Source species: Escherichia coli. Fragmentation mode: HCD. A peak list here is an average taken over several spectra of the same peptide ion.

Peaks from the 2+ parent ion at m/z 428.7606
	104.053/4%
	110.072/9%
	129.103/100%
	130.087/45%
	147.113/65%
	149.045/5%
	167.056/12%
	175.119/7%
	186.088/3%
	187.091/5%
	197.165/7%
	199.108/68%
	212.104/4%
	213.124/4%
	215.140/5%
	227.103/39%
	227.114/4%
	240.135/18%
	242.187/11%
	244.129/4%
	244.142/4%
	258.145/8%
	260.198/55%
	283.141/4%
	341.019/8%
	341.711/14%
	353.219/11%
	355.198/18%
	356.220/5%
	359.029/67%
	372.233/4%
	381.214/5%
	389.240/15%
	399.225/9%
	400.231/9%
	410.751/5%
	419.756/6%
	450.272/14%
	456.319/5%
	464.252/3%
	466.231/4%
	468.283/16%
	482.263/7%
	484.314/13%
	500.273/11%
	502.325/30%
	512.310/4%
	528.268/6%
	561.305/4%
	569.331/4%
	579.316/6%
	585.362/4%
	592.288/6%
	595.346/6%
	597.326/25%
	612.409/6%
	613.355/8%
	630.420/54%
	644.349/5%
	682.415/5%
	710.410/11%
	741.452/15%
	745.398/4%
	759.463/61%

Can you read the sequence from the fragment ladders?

In neutral form, the 2+ precursor at m/z 428.7606 has a mass of 855.507 Da.

y-ion series, C-terminus onward, starting at 19.018 (water plus a proton):
y1 147.113: +128.095 = K
y2 260.198: +113.085 = L/I
y3 389.240: +129.042 = E
y4 502.325: +113.085 = L/I
y5 630.420: +128.095 = K
y6 759.463: +129.043 = E
How far from the last y ion to MH+? 97.05 = P

b series, reading in from the N-terminus, initial value a proton (1.007):
b2 227.103: +226.096 = a gap (could be E + P, in either order)
b3 355.198: +128.095 = K
b4 468.283: +113.085 = L/I
b5 597.326: +129.043 = E
b6 710.410: +113.084 = L/I
Step from the final b ion to the whole peptide (MH+ - H2O): 128.09 = K

We match the spectrum to PEKLELK, calculated mass 855.507 Da. The mass differences alone cannot distinguish L from I.

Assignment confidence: confident
Fragment annotation: y1 (147.113) | y2 (260.198) | y3 (389.240) | y4 (502.325) | y5 (630.420) | y6 (759.463) | b2 (227.103) | b3 (355.198) | b4 (468.283) | b5 (597.326) | b6 (710.410) | y1-H2O (129.103) | y1-NH3 (130.087) | y2-H2O (242.187) | y4-H2O (484.314) | y5-H2O (612.409) | y6-H2O (741.452) | b4-H2O (450.272) | b5-H2O (579.316) | a2 (199.108) | a5 (569.331) | a6 (682.415) | precursor-H2O++ (419.756) | int. EK-H2O (240.135) | int. EK (258.145) | int. LEL (356.220) | int. EKLE (500.273)